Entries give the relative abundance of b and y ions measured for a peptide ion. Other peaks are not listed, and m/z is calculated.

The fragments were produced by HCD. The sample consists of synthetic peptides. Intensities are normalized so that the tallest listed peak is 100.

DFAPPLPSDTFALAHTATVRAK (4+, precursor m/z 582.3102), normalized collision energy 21
263.103 28 "b2"
334.140 15 "b3"
429.251 1 "y12 3+"
431.193 3 "b4"
501.276 1 "y14 3+"
528.245 3 "b5"
534.320 2 "y10 2+"
562.637 23 "y16 3+"
569.838 6 "y11 2+"
632.683 8 "y18 3+"
641.329 5 "b6"
643.372 5 "y12 2+"
665.034 100 "y19 3+"
688.713 17 "y20 3+"
693.896 2 "y13 2+"
751.410 2 "y14 2+"
794.926 4 "y15 2+"
825.414 2 "b8"
843.452 13 "y16 2+"
948.521 5 "y18 2+"

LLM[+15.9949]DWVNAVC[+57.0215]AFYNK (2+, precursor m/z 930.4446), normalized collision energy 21
147.113 9 "y1"
227.175 11 "b2"
261.156 30 "y2"
374.211 29 "b3"
424.219 56 "y3"
489.238 27 "b4"
571.287 31 "y4"
642.325 22 "y5"
675.317 41 "b5"
686.329 2 "y11 2+"
774.385 51 "b6"
802.355 78 "y6"
817.361 61 "y13 2+"
873.903 15 "y14 2+"
888.428 13 "b7"
901.424 39 "y7"
959.466 20 "b8"
972.461 30 "y8"
1058.534 26 "b9"
1086.504 100 "y9"
1185.572 58 "y10"
1218.565 6 "b10"
1289.602 8 "b11"
1371.651 16 "y11"
1436.670 13 "b12"
1486.678 26 "y12"
1599.733 5 "b13"
1633.714 6 "y13"
1713.776 2 "b14"

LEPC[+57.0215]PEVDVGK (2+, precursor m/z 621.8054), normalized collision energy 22
147.113 1 "y1"
204.134 1 "y2"
243.134 10 "b2"
303.203 1 "y3"
340.187 1 "b3"
372.200 1 "y7 2+"
418.230 1 "y4"
452.216 1 "y8 2+"
500.217 1 "b4"
500.742 100 "y9 2+"
517.298 1 "y5"
565.263 1 "y10 2+"
743.393 6 "y7"
825.381 1 "b7"
903.424 1 "y8"
940.408 1 "b8"
1000.477 14 "y9"
1039.476 1 "b9"

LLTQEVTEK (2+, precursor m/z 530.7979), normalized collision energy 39
147.113 44 "y1"
227.175 50 "b2"
276.155 25 "y2"
328.223 4 "b3"
367.190 1 "y6 2+"
377.203 100 "y3"
417.714 2 "y7 2+"
476.271 51 "y4"
605.314 51 "y5"
733.373 23 "y6"
834.420 85 "y7"
947.504 13 "y8"

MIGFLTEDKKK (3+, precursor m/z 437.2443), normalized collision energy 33
147.113 75 "y1"
245.132 30 "b2"
259.668 4 "y4 2+"
275.208 39 "y2"
302.153 6 "b3"
374.714 14 "y6 2+"
403.303 28 "y3"
431.256 33 "y7 2+"
449.222 3 "b4"
504.790 11 "y8 2+"
518.330 16 "y4"
533.301 58 "y9 2+"
589.843 12 "y10 2+"
748.420 100 "y6"
861.504 43 "y7"
1008.572 4 "y8"
1065.594 11 "y9"

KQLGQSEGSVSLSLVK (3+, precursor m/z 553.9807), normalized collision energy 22
147.113 9 "y1"
323.710 5 "y6 2+"
370.245 9 "b3"
373.245 13 "y7 2+"
386.203 9 "b7 2+"
414.714 7 "b8 2+"
445.271 5 "y9 2+"
446.297 10 "y4"
458.230 11 "b9 2+"
507.764 11 "b10 2+"
551.280 9 "b11 2+"
555.325 11 "b5"
559.381 17 "y5"
642.357 11 "b6"
645.849 3 "y13 2+"
646.413 100 "y6"
745.482 26 "y7"
771.400 16 "b7"
828.421 11 "b8"
832.514 15 "y8"
889.535 42 "y9"
915.453 19 "b9"

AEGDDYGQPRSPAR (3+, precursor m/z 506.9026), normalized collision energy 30
175.119 4 "y1"
201.087 16 "b2"
258.108 2 "b3"
342.201 3 "y6 2+"
343.209 1 "y3"
373.135 1 "b4"
406.230 1 "y7 2+"
430.241 2 "y4"
434.741 14 "y8 2+"
516.273 25 "y9 2+"
573.786 19 "y10 2+"
631.300 8 "y11 2+"
659.810 100 "y12 2+"
724.332 8 "y13 2+"

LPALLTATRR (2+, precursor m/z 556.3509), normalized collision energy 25
175.119 98 "y1"
211.144 18 "b2"
282.181 31 "b3"
359.222 7 "y6 2+"
395.265 32 "b4"
415.764 9 "y7 2+"
432.268 11 "y3"
451.283 19 "y8 2+"
499.809 100 "y9 2+"
503.305 17 "y4"
508.349 17 "b5"
604.353 34 "y5"
717.437 20 "y6"
830.521 6 "y7"
901.558 12 "y8"
937.583 54 "b9"
998.611 5 "y9"

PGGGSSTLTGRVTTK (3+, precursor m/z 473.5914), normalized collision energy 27
147.113 10 "y1"
155.081 9 "b2"
212.103 2 "b3"
248.160 3 "y2"
269.124 1 "b4"
356.156 1 "b5"
381.727 2 "y7 2+"
486.249 2 "b11 2+"
488.793 1 "y9 2+"
532.309 3 "y10 2+"
535.783 1 "b12 2+"
544.236 4 "b7"
575.825 2 "y11 2+"
586.307 6 "b13 2+"
604.336 5 "y12 2+"
632.846 26 "y13 2+"
636.831 4 "b14 2+"
661.357 100 "y14 2+"
762.447 13 "y7"
875.531 3 "y8"
976.579 2 "y9"
1063.611 1 "y10"

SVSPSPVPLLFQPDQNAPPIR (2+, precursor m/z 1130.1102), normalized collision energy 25
175.119 6 "y1"
187.108 3 "b2"
274.140 5 "b3"
385.256 3 "y3"
458.225 8 "b5"
482.309 37 "y4"
553.346 6 "y5"
555.277 4 "b6"
654.346 46 "b7"
667.389 2 "y6"
795.447 9 "y7"
803.441 46 "y14 2+"
864.483 10 "b9"
901.502 36 "y16 2+"
910.474 1 "y8"
945.018 3 "y17 2+"
977.567 15 "b10"
993.544 100 "y18 2+"
1007.527 62 "y9"
1037.060 62 "y19 2+"
1086.594 1 "y20 2+"
1124.635 10 "b11"
1135.585 30 "y10"
1252.694 20 "b12"
1282.654 32 "y11"
1395.738 16 "y12"
1592.832 2 "b15"
1605.875 96 "y14"
1704.943 2 "y15"
1706.875 1 "b16"
1777.912 8 "b17"
1801.996 9 "y16"
1889.028 2 "y17"
1986.081 2 "y18"